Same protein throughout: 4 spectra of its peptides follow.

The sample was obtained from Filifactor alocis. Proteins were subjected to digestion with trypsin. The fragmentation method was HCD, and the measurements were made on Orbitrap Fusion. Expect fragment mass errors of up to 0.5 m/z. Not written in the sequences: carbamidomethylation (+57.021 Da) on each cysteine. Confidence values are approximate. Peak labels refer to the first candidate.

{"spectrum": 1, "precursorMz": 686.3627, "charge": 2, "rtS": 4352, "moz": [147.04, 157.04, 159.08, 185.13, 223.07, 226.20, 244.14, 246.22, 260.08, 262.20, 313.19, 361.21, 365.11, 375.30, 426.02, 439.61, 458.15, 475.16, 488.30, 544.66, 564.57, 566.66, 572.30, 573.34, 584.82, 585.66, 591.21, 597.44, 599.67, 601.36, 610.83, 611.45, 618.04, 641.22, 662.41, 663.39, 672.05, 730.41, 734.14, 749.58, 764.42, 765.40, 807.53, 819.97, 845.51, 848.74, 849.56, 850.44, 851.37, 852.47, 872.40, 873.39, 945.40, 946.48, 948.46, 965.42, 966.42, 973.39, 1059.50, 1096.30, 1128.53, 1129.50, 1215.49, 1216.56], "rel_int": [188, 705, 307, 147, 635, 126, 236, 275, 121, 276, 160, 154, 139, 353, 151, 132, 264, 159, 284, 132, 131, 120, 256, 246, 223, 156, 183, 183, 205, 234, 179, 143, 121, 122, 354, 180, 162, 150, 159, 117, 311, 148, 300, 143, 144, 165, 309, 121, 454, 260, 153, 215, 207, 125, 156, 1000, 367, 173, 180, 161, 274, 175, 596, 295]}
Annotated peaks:
147.04 → y1+ +K
262.20 → y2+ +D
375.30 → y3+ +L
488.30 → y4+ +L
601.36 → y5+ +L
764.42 → y6+ +Y
851.37 → y7+ +S
965.42 → y8+ +N
1128.53 → y9+ +Y
1215.49 → y10+ +S
157.04 → b2+ +GV
244.14 → b3+ +S
948.46 → y8-NH3+
226.20 → b3-H2O+
591.21 → b6-NH3+
765.40 → y6+ M+1
852.47 → y7+ M+1
966.42 → y8+ M+1
1129.50 → y9+ M+1
1216.56 → y10+ M+1
ID: GVSYNSYLLLDK
Certainty: 0.99

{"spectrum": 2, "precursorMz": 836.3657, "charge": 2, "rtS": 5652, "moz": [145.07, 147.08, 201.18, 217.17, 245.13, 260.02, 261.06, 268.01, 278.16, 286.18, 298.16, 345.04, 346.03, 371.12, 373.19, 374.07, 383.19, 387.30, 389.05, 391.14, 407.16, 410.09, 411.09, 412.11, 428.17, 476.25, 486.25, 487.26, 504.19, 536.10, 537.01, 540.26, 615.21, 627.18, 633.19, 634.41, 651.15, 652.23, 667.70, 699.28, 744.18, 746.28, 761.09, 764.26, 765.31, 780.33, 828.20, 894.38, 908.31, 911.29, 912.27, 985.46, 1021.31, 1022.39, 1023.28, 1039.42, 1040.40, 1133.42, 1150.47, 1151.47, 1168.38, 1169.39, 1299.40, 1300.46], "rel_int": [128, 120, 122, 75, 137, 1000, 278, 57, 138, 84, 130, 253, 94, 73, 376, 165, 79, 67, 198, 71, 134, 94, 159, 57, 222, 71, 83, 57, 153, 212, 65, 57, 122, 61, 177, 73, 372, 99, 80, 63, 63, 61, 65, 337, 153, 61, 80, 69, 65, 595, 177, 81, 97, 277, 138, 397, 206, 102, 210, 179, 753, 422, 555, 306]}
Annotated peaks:
147.08 → y1+ +K
278.16 → y2+ +M
407.16 → y3+ +E
536.10 → y4+ +E
651.15 → y5+ +D
764.26 → y6+ +L
911.29 → y7+ +F
1039.42 → y8+ +Q
1168.38 → y9+ +E
1299.40 → y10+ +M
145.07 → b2+ +SG
260.02 → b3+ +D
373.19 → b4+ +L
504.19 → b5+ +M
633.19 → b6+ +E
761.09 → b7+ +Q
908.31 → b8+ +F
1021.31 → b9+ +L
389.05 → y3-H2O+
746.28 → y6-H2O+
894.38 → y7-NH3+
1022.39 → y8-NH3+
1150.47 → y9-H2O+
486.25 → b5-H2O+
615.21 → b6-H2O+
744.18 → b7-NH3+
345.04 → a4+
476.25 → a5+
537.01 → y4+ M+1
652.23 → y5+ M+1
765.31 → y6+ M+1
912.27 → y7+ M+1
1023.28 → y8-NH3+ M+1
1040.40 → y8+ M+1
1151.47 → y9-H2O+ M+1
1169.39 → y9+ M+1
1300.46 → y10+ M+1
ID: SGDLMEQFLDEEMK
Certainty: 0.99

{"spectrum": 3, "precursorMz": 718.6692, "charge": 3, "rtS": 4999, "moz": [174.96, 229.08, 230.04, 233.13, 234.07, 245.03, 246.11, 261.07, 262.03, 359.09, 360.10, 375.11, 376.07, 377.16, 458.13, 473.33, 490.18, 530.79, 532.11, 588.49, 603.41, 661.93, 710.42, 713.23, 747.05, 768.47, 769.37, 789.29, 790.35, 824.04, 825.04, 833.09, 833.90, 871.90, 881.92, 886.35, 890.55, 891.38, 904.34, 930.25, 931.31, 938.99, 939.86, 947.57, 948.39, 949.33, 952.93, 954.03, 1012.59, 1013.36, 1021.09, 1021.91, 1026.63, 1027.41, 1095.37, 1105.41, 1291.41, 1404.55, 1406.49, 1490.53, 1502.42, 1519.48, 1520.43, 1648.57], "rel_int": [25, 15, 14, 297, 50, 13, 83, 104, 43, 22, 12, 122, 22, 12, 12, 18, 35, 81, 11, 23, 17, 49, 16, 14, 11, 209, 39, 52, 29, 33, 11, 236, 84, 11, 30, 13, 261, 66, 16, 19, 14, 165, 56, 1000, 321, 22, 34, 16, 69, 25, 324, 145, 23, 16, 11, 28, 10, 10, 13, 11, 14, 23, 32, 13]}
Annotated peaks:
174.96 → y1+ +R
246.11 → y2+ +A
789.29 → y6+
904.34 → y7+ +D
530.79 → y8++ +R
661.93 → y10++ +FD
768.47 → y12++ +VN
947.57 → y15++ +NDE
1021.09 → y16++ +F
261.07 → b2+ +LF
233.13 → a2+
375.11 → y3+ or b3+
833.09 → y13++ or b13++
890.55 → y14++ or b14++
790.35 → y6+ M+1
ID: LFNDEVNFDRDWIDEAR
Certainty: 0.99

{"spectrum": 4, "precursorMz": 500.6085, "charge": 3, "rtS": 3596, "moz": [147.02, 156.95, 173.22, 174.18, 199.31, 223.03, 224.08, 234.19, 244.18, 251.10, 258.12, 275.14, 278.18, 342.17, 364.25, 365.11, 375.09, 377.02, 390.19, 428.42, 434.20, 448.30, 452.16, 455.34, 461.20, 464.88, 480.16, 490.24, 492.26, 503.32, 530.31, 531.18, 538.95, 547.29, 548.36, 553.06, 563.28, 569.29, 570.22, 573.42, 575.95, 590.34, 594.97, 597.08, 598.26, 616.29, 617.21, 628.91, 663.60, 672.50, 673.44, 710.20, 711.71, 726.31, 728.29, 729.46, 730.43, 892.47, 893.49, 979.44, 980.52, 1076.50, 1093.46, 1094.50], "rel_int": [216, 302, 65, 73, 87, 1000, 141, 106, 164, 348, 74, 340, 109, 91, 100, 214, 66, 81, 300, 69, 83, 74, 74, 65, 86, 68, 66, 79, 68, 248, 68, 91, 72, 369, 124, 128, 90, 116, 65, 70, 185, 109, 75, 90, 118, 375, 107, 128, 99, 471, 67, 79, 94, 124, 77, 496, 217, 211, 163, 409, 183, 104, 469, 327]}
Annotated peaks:
147.02 → y1+ +K
275.14 → y2+ +K
390.19 → y3+ +D
503.32 → y4+ +L
616.29 → y5+ +L
729.46 → y6+ +L
892.47 → y7+ +Y
979.44 → y8+ +S
1093.46 → y9+ +N
547.29 → y9++
628.91 → y10++ +Y
672.50 → y11++ +S
156.95 → b2+ +GV
258.12 → y2-NH3+
598.26 → y5-H2O+
1076.50 → y9-NH3+
244.18 → b3+ or y6+++
365.11 → y6++ or y9+++
617.21 → y5+ M+1
730.43 → y6+ M+1
980.52 → y8+ M+1
1094.50 → y9+ M+1
ID: GVSYNSYLLLDKK
Certainty: 0.99

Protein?
Metallo-beta-lactamase domain protein (HMPREF0389_01463, D6GTM5).

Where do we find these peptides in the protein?
GVSYNSYLLLDK (33-44), GVSYNSYLLLDKK (33-45), LFNDEVNFDRDWIDEAR (178-194), SGDLMEQFLDEEMK (354-367).

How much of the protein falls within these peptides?
11% of the sequence (44 out of 403 residues).